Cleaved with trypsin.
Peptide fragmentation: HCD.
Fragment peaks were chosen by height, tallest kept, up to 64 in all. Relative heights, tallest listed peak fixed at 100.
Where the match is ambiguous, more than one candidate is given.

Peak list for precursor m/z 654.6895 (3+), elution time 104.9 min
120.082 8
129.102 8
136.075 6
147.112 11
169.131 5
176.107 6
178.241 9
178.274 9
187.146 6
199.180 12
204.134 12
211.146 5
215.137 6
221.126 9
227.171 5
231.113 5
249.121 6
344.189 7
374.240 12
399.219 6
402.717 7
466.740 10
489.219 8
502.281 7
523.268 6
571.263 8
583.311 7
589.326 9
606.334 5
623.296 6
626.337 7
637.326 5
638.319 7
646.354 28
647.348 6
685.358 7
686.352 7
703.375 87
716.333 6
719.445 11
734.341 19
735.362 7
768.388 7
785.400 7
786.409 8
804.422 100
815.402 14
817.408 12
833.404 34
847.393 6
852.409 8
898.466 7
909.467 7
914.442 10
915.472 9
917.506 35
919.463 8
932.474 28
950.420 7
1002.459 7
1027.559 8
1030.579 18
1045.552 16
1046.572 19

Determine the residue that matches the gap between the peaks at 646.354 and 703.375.
That is a gap of 57.021, so it matches glycine (G) (residue mass 57.021).

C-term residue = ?
Lysine [K].

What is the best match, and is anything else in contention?
1) FTLEDQVVLITGGSQGLGK, probability 0.99

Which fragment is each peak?
120.082 imm F
129.102 y1-H2O
147.112 y1
204.134 y2
221.126 a2
231.113 b2-H2O
249.121 b2
374.240 y4
402.717 y9 2+
589.326 y6
646.354 y7
685.358 y8-H2O
686.352 y8-NH3
703.375 y8
716.333 b6-H2O
734.341 b6
786.409 y9-H2O
804.422 y9
815.402 b7-H2O
833.404 b7
917.506 y10
932.474 b8
1027.559 b9-H2O
1030.579 y11
1045.552 b9

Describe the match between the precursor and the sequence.
Calculated m/z 654.6896 implies an error of -0.1 ppm.

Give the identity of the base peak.
For m/z 804.422, the assignment is y9: the last 9 residues (TGGSQGLGK), charge 1+.

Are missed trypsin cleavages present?
No.